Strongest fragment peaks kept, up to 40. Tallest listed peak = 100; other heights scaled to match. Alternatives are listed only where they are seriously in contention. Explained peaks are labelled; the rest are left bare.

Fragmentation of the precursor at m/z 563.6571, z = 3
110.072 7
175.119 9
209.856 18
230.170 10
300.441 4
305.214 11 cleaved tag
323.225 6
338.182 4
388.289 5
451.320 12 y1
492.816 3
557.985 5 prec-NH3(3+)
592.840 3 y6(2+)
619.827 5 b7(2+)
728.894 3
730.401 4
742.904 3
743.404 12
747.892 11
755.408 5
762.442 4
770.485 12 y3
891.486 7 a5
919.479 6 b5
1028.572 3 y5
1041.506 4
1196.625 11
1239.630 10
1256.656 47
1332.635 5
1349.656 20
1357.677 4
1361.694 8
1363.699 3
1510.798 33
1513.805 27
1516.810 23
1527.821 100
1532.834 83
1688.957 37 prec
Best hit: (tmtpro)-AEREEYRK(tmtpro) [strong]
Chemical formula: C61[13C]14H123N17[15N]4O22
Monoisotopic mass: 1687.9503 Da
Error: -0.5 ppm
Share of listed intensity explained: 17%
Cleavages seen: 4 of 7
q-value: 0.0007
Protein match: LIM and calponin homology domains-containing protein 1 (LIMCH1, Q9UPQ0)
Taxon: Homo sapiens
Order not shown by the fragments: A1-E2, Y6-R7

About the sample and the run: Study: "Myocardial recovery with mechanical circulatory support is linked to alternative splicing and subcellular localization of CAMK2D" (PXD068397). Sample species: Homo sapiens. The protease used was trypsin. The mass spectrometer was Q Exactive HF-X. The software merged each recognised isotope cluster into one peak at charge 1.